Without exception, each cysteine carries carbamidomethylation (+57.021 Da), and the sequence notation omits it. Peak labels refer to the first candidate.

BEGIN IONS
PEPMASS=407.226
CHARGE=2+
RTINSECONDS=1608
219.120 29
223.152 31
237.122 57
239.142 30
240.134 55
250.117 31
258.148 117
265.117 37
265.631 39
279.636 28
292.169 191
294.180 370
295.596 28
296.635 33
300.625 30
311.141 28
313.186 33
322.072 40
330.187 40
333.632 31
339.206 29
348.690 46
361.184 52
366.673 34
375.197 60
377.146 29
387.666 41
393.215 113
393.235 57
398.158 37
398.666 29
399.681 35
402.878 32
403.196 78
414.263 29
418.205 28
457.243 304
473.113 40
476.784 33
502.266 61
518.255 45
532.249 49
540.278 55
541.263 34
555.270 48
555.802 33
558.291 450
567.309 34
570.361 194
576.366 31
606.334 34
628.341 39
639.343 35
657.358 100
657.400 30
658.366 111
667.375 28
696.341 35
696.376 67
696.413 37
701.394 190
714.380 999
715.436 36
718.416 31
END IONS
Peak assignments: 237.122 (int. TY-CO); 265.117 (int. TY); 294.180 (y2); 339.206 (b4-H2O); 348.690 (y6-H2O^2+); 393.215 (int. TYK); 457.243 (y3); 502.266 (b5-H2O); 540.278 (y4-H2O); 541.263 (y4-NH3); 558.291 (y4); 639.343 (y5-H2O); 657.358 (y5); 696.376 (y6-H2O); 714.380 (y6)
Match: VGVTYKF - 99%
Modifications: none | Calculated monoisotopic mass: 812.4432 Da | Explained intensity: 53% | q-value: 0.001 | Order taken from the database: K6-F7

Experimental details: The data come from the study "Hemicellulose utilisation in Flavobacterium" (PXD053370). The sample is from Flavobacterium sp. F52. Recorded for this sample: material: whole cells; medium: minimal A medium with glucose. Digestion was done with trypsin. Tandem mass spectra were obtained on Orbitrap Fusion.